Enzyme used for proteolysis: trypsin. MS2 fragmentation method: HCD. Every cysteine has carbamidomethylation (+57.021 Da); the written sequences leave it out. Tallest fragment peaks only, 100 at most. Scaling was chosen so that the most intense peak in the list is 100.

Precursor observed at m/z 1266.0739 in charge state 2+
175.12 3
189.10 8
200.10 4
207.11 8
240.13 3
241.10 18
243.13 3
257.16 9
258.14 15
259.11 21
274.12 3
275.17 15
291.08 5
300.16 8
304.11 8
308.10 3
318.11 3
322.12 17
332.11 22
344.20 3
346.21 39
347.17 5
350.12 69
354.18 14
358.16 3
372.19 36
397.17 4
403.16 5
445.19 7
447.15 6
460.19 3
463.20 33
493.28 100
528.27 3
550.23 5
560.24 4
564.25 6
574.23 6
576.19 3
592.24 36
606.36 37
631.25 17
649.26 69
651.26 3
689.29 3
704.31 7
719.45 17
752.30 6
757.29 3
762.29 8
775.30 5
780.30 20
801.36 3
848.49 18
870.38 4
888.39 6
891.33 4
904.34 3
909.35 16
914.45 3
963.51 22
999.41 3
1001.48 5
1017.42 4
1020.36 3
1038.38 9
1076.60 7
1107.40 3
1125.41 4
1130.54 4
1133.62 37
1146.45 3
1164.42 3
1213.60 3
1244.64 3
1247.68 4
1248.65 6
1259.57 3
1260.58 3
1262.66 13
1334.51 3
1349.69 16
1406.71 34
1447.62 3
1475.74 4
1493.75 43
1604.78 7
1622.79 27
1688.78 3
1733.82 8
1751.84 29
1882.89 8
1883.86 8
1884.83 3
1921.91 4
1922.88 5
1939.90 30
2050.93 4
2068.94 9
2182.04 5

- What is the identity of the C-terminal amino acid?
  Lysine (K)

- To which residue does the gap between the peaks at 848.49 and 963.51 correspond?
  A gap of 115.02 fits aspartate (D), residue mass 115.03.

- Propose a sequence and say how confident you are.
  [+42.0106]-FCLEGMEESGSEGLDELIFAQK - 0.85

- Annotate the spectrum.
  m/z 493.28: y4+
m/z 350.12: b2+
m/z 649.26: b5+
m/z 1493.75: y14+
m/z 346.21: y3+
m/z 606.36: y5+
m/z 1133.62: y10+
m/z 592.24: b4+
m/z 1406.71: y13+
m/z 463.20: b3+
m/z 1939.90: y18+
m/z 1751.84: y16+
m/z 1622.79: y15+
m/z 332.11: b2-H2O+
m/z 963.51: y8+
m/z 780.30: b6+
m/z 848.49: y7+
m/z 719.45: y6+
m/z 322.12: a2+
m/z 631.25: b5-H2O+
m/z 909.35: b7+
m/z 1349.69: y12+
m/z 275.17: y2+
m/z 258.14: y2-NH3+
m/z 1262.66: y11+
m/z 2068.94: y19+
m/z 257.16: y2-H2O+
m/z 300.16: internal LEG
m/z 1882.89: y17+
m/z 1733.82: y16-H2O+
m/z 762.29: b6-H2O+
m/z 445.19: b3-H2O+
m/z 1604.78: y15-H2O+
m/z 1076.60: y9+
m/z 574.23: b4-H2O+
m/z 564.25: a4+
m/z 447.15: internal EGME
m/z 403.16: internal CLE
m/z 347.17: internal FAQ
m/z 1922.88: y18-NH3+
m/z 2182.04: y20+
m/z 1475.74: y14-H2O+
m/z 2050.93: y19-H2O+
m/z 1125.41: b9+
m/z 200.10: internal AQ
m/z 460.19: internal CLEG
m/z 358.16: internal LDE
m/z 243.13: internal LE
m/z 318.11: internal EGM
m/z 1164.42: b10-H2O+
m/z 274.12: internal CL
m/z 1244.64: y11-H2O+